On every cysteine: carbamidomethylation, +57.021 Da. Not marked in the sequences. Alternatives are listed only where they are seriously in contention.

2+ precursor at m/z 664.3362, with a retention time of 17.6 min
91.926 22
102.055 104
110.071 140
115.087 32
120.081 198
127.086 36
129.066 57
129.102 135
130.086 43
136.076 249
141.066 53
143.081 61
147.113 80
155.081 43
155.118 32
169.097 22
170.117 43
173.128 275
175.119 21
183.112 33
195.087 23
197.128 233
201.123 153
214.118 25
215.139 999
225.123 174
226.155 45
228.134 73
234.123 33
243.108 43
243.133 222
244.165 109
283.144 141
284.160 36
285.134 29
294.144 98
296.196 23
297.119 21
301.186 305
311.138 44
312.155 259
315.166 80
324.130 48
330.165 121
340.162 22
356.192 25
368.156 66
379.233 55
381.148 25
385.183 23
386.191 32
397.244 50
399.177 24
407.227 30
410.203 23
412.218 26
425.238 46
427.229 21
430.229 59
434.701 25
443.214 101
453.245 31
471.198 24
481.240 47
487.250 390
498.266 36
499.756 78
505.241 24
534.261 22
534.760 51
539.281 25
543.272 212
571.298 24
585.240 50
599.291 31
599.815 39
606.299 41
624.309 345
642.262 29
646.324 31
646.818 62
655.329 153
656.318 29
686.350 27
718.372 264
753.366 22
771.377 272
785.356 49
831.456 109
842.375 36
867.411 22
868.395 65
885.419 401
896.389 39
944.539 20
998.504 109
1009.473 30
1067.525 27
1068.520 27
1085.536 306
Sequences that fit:
- ELSLNFHGEGPK - 99%
Modifications: none; Molecular formula: C59H90N16O19; Backbone bonds with an ion: 11 of 11; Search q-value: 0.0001; Taxon: Acetivibrio thermocellus
Explained peaks: a1 = 102.055, imm. H = 110.071, imm. F = 120.081, int. GP-CO = 127.086, y1-H2O = 129.102, y1-NH3 = 130.086, y1 = 147.113, int. GP = 155.081, int. LS-CO = 173.128, int. LS-H2O = 183.112, int. HG = 195.087, int. LS = 201.123, a2 = 215.139, b2-H2O = 225.123, y2-H2O = 226.155, int. LN = 228.134, b2 = 243.133, y2 = 244.165, y3-NH3 = 284.160, int. FH = 285.134, y3 = 301.186, b3-H2O = 312.155, int. SLN = 315.166, int. HGE = 324.130, b3 = 330.165, int. HGEG = 381.148, y7++ = 386.191, int. NFH = 399.177, y4-H2O = 412.218, b4-H2O = 425.238, y4 = 430.229, y8-NH3++ = 434.701, y8++ = 443.214, int. FHGE = 471.198, y5 = 487.250, y9++ = 499.756, b9-H2O++ = 505.241, y10-H2O++ = 534.261, y10-NH3++ = 534.760, b5-H2O = 539.281, y10++ = 543.272, y11++ = 599.815, y6-H2O = 606.299, y6 = 624.309, parent-H2O++ = 655.329, b6-H2O = 686.350, y7-H2O = 753.366, y7 = 771.377, y8-H2O = 867.411, y8-NH3 = 868.395, y8 = 885.419, y9 = 998.504, b9-H2O = 1009.473, y10-H2O = 1067.525, y10-H2O isotope = 1068.520, y10 = 1085.536
Another precursor seems to contribute: AAAGNIIPSSTGAAK (2+), giving b2 = 143.081, b3 = 214.118, b5 = 385.183, b6 = 498.266, y8 = 718.372, y9 = 831.456, y10 = 944.539

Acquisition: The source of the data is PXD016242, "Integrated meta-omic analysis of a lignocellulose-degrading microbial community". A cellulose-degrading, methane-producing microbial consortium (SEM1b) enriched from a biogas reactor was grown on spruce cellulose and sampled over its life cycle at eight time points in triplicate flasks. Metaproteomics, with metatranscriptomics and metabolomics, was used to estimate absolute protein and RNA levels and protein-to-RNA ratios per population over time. Recorded for this sample: organism: SEM1b microbial consortium (Ruminiclostridium thermocellum, Coprothermobacter proteolyticus, Methanothermobacter thermautotrophicus and others); material: cells from culture; medium: spruce cellulose medium; time: 13 h. The peptides result from digestion with trypsin. The instrument in this experiment was Q Exactive; ions were fragmented by HCD.